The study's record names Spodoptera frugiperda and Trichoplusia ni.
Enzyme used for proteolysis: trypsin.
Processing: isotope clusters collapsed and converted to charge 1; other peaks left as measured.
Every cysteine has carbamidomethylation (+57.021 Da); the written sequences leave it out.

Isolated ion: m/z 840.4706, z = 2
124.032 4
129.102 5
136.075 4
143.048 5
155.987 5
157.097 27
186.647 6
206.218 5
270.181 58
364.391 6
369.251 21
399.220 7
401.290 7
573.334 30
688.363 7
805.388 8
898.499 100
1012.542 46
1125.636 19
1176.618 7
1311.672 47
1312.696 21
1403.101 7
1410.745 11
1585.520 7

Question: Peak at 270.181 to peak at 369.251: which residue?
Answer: The two peaks differ by 99.070; this matches valine (V), residue mass 99.068.

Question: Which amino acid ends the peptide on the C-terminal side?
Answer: The residue is arginine (R).

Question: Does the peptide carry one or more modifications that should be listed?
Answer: Yes. Present: carbamylation on the N-terminus.

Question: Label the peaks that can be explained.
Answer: 898.499 y8, 270.181 b2, 1012.542 y9, 573.334 y5, 157.097 b1, 369.251 b3, 1125.636 y10, 1410.745 y13, 401.290 y3, 688.363 y6, 129.102 a1

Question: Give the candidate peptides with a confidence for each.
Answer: [Carbamyl]-LLVGELNPIDGDLIR, probable

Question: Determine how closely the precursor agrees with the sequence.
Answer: Taking 840.4700 as the calculated m/z, the error equals +0.8 ppm.

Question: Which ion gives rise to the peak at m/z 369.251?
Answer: m/z 369.251 is due to b3, that is, the first 3 residues (LLV), charge 1+.

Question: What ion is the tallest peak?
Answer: The ion y8 gives the peak at m/z 898.499; it corresponds to the last 8 residues (PIDGDLIR), charge 1+.